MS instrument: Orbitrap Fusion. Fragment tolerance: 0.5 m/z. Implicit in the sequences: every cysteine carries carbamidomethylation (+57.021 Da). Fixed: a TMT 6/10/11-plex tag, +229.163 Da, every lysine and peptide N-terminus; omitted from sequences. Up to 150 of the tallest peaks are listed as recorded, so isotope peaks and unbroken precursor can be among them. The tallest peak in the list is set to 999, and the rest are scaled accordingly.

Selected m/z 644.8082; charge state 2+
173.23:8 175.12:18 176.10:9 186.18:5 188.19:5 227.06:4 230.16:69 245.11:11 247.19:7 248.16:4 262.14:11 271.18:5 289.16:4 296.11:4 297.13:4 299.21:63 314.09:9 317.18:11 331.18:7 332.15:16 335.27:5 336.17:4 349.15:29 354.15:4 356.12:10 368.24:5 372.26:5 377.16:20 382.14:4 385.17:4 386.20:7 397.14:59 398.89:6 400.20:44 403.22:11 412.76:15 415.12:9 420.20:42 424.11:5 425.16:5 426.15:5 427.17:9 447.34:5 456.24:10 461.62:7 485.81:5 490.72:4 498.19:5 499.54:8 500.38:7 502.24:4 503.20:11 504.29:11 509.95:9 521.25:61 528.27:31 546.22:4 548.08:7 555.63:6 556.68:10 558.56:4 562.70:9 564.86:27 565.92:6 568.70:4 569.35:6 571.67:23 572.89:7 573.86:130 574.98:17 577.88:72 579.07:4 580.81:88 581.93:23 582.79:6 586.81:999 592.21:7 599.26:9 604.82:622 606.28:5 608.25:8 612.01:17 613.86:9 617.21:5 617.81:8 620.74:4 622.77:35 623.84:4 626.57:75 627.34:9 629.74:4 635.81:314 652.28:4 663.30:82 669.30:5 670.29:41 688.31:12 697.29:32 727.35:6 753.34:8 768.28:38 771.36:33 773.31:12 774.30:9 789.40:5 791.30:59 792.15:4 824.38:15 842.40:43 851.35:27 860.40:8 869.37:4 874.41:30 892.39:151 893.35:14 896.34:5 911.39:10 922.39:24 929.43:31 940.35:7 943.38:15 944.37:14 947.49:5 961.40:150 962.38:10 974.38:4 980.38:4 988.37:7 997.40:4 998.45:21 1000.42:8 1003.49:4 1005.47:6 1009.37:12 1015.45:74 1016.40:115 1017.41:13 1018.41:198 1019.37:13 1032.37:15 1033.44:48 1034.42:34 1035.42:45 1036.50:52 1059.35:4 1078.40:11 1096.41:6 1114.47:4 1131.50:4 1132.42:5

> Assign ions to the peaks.
y3+ = 349.15; b1+ = 397.14; b2-H3PO4+ = 400.20; y4+ = 420.20; y5+ = 521.25; b3-H3PO4+ = 528.27; precursor-H2O++ = 635.81; y7+ = 663.30; b5-H3PO4+ = 670.29; b4+ = 697.29; b5+ = 768.28; b6-H3PO4+ = 771.36; y8+ = 791.30; y8+ 13C = 792.15; b7-H3PO4+ = 842.40; b6-H2O+ = 851.35; y9-H2O+ = 874.41; y9+ = 892.39; y9+ 13C = 893.35; b7-H2O+ = 922.39; b8-H3PO4+ = 929.43; b9-H3PO4+ = 1016.40; b9-H3PO4+ 13C = 1017.41

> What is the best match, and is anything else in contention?
S[+79.9663]TQAATASSR
Reliability: very likely, 85%
Alternatives: ST[+79.9663]QAATASSR - long shot, 15%
The peaks do not settle the modification site.